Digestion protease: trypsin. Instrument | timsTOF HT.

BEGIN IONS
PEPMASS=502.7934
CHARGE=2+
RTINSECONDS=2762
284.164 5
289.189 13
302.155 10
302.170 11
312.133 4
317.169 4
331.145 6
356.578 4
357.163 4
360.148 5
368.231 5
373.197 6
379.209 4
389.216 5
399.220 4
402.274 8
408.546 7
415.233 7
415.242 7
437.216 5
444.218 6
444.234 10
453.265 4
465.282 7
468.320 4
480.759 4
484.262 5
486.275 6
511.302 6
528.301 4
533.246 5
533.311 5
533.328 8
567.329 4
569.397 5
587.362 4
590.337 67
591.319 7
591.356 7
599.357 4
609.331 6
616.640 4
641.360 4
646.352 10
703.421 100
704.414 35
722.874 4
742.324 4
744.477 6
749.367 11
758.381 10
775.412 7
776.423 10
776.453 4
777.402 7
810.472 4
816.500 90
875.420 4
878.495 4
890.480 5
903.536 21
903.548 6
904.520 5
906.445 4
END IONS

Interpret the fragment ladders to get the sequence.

The neutral mass is 1003.572 Da for the 2+ precursor at m/z 502.7934.

y series, C-terminal end first, starting from the mass of water plus a proton (19.018):
y? 289.189: +270.171 = residues not identified by this step
y? 402.274: +113.085 = L/I
y? 533.311: +131.037 = M
y? 590.337: +57.026 = G
y? 703.421: +113.084 = L/I
y? 816.500: +113.079 = L/I
y? 903.536: +87.036 = S
Gap from the last y ion to MH+: 101.04 = T

Reading, N- to C-terminus: TSLLGML[gap 270.171] (unresolved stretches are given as masses). Read L as L or I.

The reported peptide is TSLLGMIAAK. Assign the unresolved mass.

- AAK: calculated 270.169, observed 270.171
The peptide's calculated mass is 1003.574 Da.

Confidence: 0.99
Identified fragments:
ion	m/z
y3	289.189
y4	402.274
y5	533.311
y6	590.337
y7	703.421
y8	816.500
y9	903.536
b3	302.170
b3-H2O	284.164
internal LGM	302.155
internal LLGM	415.242